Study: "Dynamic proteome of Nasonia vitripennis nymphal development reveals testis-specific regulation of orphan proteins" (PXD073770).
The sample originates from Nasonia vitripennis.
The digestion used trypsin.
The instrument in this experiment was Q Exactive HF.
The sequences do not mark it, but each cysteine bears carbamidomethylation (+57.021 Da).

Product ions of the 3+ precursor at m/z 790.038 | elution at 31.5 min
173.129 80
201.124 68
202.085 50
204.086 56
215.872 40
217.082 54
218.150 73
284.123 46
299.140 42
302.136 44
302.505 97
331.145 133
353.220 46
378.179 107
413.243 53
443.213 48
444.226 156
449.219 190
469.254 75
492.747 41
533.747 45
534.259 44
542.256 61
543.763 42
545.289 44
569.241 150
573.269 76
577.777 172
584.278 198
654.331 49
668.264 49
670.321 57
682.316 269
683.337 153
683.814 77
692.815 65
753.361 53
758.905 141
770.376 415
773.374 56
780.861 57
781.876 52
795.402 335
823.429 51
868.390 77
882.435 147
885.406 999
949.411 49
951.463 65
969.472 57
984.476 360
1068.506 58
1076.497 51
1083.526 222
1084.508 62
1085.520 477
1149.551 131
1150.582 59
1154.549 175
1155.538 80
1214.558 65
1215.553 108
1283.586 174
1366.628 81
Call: SETNHIISSNAETVDSVDNHAK [99%]
Modifications: none | Molecular formula: C96H154N30O40 | Monoisotopic mass: 2367.0939 Da | Backbone bonds with an ion: 16 of 21 | Neutral mass: 2367.092 Da | Residues whose order the peaks leave open: S1-E2, T3-H5, N19-H20, A21-K22
Annotated peaks:
173.129 80 unknown
201.124 68 y2-NH3
202.085 50 unknown
204.086 56 unknown
215.872 40 unknown
217.082 54 b2
218.150 73 y2
284.123 46 int AET-H2O
299.140 42 unknown
302.136 44 int AET
302.505 97 unknown
331.145 133 unknown
353.220 46 unknown
378.179 107 unknown
413.243 53 unknown
443.213 48 y8 2+
444.226 156 unknown
449.219 190 unknown
469.254 75 y4
492.747 41 y9 2+
533.747 45 b10-NH3 2+
534.259 44 y10-H2O 2+
542.256 61 b10 2+
543.763 42 unknown
545.289 44 unknown
569.241 150 b5
573.269 76 unknown
577.777 172 b11 2+
584.278 198 y5
654.331 49 unknown
668.264 49 unknown
670.321 57 unknown
682.316 269 b6
683.337 153 y6
683.814 77 b13-H2O 2+
692.815 65 b13 2+
753.361 53 y7-NH3
758.905 141 unknown
770.376 415 y7
773.374 56 unknown
780.861 57 unknown
781.876 52 unknown
795.402 335 b7
823.429 51 unknown
868.390 77 y8-NH3
882.435 147 b8
885.406 999 y8
949.411 49 unknown
951.463 65 b9-H2O
969.472 57 b9
984.476 360 y9
1068.506 58 y10-NH3
1076.497 51 y20 2+
1083.526 222 b10
1084.508 62 unknown
1085.520 477 y10
1149.551 131 unknown
1150.582 59 unknown
1154.549 175 b11
1155.538 80 unknown
1214.558 65 y11
1215.553 108 unknown
1283.586 174 b12
1366.628 81 b13-H2O